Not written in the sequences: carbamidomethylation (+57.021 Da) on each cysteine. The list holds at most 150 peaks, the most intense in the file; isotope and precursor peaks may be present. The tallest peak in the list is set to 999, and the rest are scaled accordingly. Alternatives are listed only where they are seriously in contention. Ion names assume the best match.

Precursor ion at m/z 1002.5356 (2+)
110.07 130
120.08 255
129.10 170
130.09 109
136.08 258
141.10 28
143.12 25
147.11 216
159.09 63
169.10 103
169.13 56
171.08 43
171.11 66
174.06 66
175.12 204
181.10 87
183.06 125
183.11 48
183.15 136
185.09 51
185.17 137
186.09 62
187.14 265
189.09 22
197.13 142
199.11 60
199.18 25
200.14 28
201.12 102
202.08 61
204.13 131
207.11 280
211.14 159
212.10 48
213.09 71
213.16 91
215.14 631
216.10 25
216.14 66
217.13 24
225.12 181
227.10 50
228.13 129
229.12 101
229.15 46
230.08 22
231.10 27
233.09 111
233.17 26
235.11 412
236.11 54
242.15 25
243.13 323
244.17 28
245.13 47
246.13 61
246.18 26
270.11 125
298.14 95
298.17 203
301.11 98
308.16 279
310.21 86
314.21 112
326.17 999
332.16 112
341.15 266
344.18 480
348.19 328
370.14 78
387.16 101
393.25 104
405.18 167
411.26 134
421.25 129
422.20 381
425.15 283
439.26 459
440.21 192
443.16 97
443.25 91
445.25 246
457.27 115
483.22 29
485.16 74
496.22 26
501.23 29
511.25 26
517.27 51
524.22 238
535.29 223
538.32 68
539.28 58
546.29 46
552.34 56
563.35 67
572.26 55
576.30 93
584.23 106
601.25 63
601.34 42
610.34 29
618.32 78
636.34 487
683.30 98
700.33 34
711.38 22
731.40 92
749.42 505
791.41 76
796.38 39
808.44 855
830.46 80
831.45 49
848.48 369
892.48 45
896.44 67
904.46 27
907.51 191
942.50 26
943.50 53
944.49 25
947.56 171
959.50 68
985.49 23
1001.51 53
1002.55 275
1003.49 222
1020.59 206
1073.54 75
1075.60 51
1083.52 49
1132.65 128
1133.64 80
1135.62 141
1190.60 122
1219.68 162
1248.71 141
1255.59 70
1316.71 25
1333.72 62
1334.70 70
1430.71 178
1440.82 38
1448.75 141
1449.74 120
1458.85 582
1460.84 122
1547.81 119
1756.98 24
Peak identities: 147.11 y(1), 204.13 y(2), 422.20 y(3), 535.29 y(4), 636.34 y(5), 749.42 y(6), 848.48 y(7), 947.56 y(8), 1219.68 y(12), 610.34 y(12)++, 1333.72 y(13), 1448.75 y(14), 1547.81 y(15), 243.13 b(2), 344.18 b(3), 457.27 b(4), 129.10 y(1)-H2O, 130.09 y(1)-NH3, 405.18 y(3)-NH3, 517.27 y(4)-H2O, 618.32 y(5)-H2O, 731.40 y(6)-H2O, 601.34 y(12)-H2O++, 225.12 b(2)-H2O, 326.17 b(3)-H2O, 439.26 b(4)-H2O, 538.32 b(5)-H2O, 215.14 a(2), 186.09 internal-GGA, 202.08 internal-SGG, 228.13 internal-GAV, 314.21 internal-TLV, 546.29 internal-LTLW(+31.99), 159.09 Imm-W, 216.14 a(2) 13C
Best match: ELTLVDNSGGAVVLTLW(+31.99)GK (confidence 90%)
Modified residues: dioxidation on W17; Formula: C89H146N22O30; Theoretical neutral mass: 2003.0575 Da; Mass error: -0.4 ppm; Bonds covered: 14 of 18; Protein match: Replication protein A subunit (SFRICE_006183, A0A2H1WY01); Residues: 329-347; Species: Spodoptera frugiperda; Neutral mass: 2003.057 Da; Residues whose order the peaks leave open: E1-L2, S8-A11

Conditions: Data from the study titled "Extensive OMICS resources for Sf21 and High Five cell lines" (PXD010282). The study's record names Spodoptera frugiperda and Trichoplusia ni. Experimental condition: strain: Sf21; material: cells; extract: tryptic peptides, high pH reversed-phase prefractionated; method: MaxQuant Andromeda peak list, HCD FTMS. enzyme=trypsin. These are deconvoluted peaks, so an ion of higher charge, the precursor included, can appear at its 1+ m/z.